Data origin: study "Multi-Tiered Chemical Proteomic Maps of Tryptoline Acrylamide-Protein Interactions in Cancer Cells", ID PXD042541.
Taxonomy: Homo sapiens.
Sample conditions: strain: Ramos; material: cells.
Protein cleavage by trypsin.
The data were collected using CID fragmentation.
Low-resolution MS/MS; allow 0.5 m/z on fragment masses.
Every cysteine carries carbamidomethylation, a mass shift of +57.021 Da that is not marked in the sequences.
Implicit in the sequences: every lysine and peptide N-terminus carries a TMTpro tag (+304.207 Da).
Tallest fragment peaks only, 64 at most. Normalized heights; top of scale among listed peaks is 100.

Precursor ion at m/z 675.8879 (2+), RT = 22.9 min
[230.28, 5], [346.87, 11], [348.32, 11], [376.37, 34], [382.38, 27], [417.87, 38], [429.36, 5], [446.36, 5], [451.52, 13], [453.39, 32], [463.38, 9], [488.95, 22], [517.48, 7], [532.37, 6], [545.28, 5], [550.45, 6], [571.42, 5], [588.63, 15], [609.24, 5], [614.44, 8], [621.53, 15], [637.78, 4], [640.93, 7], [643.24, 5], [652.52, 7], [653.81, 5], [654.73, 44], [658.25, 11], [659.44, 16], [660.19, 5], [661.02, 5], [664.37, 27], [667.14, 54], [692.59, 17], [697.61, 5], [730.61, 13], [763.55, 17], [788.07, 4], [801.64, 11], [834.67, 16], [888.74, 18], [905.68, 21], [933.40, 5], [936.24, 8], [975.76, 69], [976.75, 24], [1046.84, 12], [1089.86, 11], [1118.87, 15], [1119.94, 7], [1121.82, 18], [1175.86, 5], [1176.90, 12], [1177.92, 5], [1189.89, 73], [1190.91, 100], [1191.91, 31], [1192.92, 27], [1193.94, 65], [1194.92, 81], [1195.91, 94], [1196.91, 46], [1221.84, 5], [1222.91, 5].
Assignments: 348.32 is a1, 376.37 is b1, 429.36 is y4-NH3, 446.36 is y4, 463.38 is b2, 517.48 is y5, 532.37 is b3-H2O, 550.45 is b3, 571.42 is y6-NH3, 588.63 is y6, 621.53 is b4, 659.44 is y7, 667.14 is prec-H2O^2+, 692.59 is b5, 730.61 is y8, 763.55 is b6, 801.64 is y9, 834.67 is b7, 888.74 is y10, 905.68 is b8, 975.76 is y11, 1089.86 is b10, 1176.90 is b11, 1177.92 is b11 M+1
Match: ASSAAAAAALSR, 0.99
Modifications: only the fixed ones
Protein match: E3 ubiquitin-protein ligase RNF169 (RNF169, Q8NCN4)
Organism: Homo sapiens
Measured neutral mass: 1349.761 Da
Order taken from the database: A9-L10